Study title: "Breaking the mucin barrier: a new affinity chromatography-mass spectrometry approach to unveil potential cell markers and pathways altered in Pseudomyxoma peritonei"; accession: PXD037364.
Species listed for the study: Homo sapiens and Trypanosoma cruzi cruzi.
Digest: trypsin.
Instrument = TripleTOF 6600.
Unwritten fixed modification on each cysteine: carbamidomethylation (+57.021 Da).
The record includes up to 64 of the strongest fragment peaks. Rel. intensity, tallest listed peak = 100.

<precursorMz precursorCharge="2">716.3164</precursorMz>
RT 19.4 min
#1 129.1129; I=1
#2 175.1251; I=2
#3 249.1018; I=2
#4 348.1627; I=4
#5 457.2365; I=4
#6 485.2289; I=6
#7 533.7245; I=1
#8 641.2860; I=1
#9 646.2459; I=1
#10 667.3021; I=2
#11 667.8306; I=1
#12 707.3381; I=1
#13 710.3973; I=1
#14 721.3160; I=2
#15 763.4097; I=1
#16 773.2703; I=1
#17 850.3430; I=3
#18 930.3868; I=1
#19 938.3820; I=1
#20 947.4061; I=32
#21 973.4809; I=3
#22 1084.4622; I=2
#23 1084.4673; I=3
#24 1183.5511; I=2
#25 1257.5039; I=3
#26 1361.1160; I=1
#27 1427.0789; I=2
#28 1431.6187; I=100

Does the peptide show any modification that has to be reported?
Yes. Modification(s): cyclisation to pyroglutamate on the N-terminus.

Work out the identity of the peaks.
721.3160  y7
850.3430  y8 +E
947.4061  y9 +P
1084.4673  y10 +H
1183.5511  y11 +V
249.1018  b2 +[-17.0265]-QH
348.1627  b3 +V
485.2289  b4 +H
1257.5039  b12
930.3868  y9-NH3
533.7245  y10-H2O++
1431.6187  precursor
129.1129  immonium R

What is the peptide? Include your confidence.
[-17.0265]-QHVHPEETGGSDR
Est. probability: 99%

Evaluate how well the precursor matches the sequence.
The m/z calculates to 716.3160, so the error is +0.5 ppm.

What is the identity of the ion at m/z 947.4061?
mz=947.4061; ion=y9; description=the last 9 residues (PEETGGSDR), charge 1+

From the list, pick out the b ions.
b2, b3, b4 and b12.